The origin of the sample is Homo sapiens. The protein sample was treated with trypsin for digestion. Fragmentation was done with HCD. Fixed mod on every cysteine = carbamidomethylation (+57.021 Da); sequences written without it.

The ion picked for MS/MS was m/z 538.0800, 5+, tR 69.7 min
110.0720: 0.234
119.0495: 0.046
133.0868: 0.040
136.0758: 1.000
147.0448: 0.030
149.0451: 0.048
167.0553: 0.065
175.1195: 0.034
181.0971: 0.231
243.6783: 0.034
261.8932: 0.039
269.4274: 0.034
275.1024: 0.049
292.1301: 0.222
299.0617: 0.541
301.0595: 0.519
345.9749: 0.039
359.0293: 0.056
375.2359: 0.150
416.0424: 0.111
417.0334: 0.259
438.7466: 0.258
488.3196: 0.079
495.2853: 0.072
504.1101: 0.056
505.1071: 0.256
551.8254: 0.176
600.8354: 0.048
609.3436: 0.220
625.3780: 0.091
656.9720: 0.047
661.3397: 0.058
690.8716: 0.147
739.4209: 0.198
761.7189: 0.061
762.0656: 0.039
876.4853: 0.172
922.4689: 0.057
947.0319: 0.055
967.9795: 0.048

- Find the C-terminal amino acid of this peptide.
  Arginine [R].

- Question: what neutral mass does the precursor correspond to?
  Mass (neutral) 2685.364 Da, computed as (m/z − 1.00728) × 5.

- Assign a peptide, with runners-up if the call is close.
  {"YQLGMLHFSTQYDLLHNHLTVR": 0.99}

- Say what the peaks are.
  175.12 y1
375.24 y3
488.32 y4
625.38 y5
739.42 y6
876.49 y7
438.75 y7++
495.29 y8++
551.83 y9++
609.34 y10++
690.87 y11++
922.47 y15++
292.13 b2
600.84 y10-NH3++
275.10 b2-NH3
110.07 immonium H
136.08 immonium Y

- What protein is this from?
  Synaptotagmin-17 (SYT17, Q9BSW7), residues 183 to 204.